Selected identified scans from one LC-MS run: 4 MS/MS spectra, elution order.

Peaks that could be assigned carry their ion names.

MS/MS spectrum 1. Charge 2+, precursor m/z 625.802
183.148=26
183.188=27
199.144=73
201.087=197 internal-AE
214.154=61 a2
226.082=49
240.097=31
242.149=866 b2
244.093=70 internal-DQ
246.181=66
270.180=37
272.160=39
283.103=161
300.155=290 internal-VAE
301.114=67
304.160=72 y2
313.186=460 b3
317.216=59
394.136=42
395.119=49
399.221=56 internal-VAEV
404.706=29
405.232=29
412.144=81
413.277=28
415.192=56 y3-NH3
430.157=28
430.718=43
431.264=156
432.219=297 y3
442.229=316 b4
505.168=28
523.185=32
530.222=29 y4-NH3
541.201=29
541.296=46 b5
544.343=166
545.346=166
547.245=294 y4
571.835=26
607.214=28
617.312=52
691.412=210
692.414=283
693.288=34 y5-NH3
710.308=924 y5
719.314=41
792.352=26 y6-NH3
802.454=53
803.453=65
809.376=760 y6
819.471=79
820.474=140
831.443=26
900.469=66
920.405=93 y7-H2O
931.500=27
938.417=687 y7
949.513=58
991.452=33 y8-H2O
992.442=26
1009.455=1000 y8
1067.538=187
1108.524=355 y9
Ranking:
1. [+43.0058]-VVAEVYDQER (confidence 0.99)
Mods: carbamylation on the N-terminus

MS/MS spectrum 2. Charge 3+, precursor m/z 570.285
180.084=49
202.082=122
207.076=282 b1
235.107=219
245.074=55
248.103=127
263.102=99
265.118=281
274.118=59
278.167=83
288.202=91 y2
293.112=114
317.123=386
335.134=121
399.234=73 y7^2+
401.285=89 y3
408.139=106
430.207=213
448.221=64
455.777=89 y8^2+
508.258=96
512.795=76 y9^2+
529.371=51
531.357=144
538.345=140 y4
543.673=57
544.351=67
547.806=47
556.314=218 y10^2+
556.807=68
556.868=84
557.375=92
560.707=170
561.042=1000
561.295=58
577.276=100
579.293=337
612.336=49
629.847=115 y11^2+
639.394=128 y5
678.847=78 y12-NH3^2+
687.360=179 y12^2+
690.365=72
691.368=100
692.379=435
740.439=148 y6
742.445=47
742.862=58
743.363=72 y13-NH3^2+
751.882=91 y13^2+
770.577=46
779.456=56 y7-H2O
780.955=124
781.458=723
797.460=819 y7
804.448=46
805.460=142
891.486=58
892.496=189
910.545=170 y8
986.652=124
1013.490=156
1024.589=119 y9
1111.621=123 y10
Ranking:
1. [+43.0058]-YEDFSNLGTTHLLR (confidence 0.90)
Mods: carbamylation on the N-terminus

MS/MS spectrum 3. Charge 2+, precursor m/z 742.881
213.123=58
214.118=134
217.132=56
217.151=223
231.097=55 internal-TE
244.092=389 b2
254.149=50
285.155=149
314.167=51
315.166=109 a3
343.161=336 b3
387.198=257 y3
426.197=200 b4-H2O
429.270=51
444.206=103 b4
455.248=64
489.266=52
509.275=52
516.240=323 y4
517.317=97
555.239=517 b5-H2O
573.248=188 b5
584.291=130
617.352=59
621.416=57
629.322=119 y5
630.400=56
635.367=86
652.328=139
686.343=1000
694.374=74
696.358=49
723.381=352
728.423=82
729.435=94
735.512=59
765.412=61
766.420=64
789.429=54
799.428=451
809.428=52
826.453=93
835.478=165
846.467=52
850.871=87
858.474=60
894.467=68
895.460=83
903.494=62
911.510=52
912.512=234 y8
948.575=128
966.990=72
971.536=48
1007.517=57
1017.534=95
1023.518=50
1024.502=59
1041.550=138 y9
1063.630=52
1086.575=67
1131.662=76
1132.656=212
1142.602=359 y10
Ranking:
1. [+43.0058]-EAVTEILGIEPDR (confidence 0.99)
Mods: carbamylation on the N-terminus

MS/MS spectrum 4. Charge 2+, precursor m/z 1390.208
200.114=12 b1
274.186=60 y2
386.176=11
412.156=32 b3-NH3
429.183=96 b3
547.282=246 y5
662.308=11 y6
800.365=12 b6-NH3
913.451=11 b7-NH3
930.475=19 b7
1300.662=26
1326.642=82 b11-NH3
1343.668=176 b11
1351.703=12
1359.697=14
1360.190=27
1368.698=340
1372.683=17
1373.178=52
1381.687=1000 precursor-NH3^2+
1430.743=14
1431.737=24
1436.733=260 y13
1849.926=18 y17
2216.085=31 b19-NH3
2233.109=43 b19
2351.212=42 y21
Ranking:
1. [+43.0058]-RNDFQLIGIQDGYLSLLQDSGEVR (confidence 0.90)
Mods: carbamylation on the N-terminus

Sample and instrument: The sample under study is from Homo sapiens. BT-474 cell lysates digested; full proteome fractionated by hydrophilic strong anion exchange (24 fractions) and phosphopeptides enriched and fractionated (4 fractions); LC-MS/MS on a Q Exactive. Experimental condition: strain: BT-474; material: cultured breast cancer cells; extract: full proteome, hydrophilic strong anion exchange fractionation; fraction: 17. Digestion protease: trypsin. Fragmentation | HCD.